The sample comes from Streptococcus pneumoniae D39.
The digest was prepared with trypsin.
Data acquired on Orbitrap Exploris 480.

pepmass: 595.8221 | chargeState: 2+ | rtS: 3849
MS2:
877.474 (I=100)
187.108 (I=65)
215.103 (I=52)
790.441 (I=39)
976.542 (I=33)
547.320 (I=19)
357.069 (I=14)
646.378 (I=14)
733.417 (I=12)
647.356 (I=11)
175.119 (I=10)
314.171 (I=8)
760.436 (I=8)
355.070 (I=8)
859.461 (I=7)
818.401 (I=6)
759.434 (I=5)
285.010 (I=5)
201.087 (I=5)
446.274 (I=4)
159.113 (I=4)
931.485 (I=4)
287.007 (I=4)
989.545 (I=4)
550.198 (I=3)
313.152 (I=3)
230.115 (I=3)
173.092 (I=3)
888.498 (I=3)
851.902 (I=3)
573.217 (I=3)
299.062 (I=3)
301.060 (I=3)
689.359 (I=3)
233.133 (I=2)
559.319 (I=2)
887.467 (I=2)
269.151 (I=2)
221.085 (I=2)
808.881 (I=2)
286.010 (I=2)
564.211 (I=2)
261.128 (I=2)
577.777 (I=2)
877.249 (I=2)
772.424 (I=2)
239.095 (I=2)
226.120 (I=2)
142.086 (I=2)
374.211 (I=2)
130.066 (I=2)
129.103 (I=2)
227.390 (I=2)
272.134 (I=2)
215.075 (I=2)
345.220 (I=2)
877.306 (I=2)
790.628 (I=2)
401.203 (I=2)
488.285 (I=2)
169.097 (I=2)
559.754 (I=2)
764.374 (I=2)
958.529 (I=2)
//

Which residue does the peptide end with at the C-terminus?
Arginine [R].

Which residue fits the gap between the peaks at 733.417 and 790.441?
Subtraction gives 57.024, which matches the residue mass of glycine (G) (57.021).

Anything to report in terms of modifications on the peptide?
Modifications to report: none.

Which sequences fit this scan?
1. DVVSGSVTTAVR	99%

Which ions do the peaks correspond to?
175.119 → y1
446.274 → y4
547.320 → y5
733.417 → y7
790.441 → y8
877.474 → y9
976.542 → y10
215.103 → b2
314.171 → b3
401.203 → b4
772.424 → y8-H2O
859.461 → y9-H2O
958.529 → y10-H2O
187.108 → a2
173.092 → internal TA

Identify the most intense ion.
The peak at m/z 877.474 comes from y9, that is, the last 9 residues (SGSVTTAVR), charge 1+.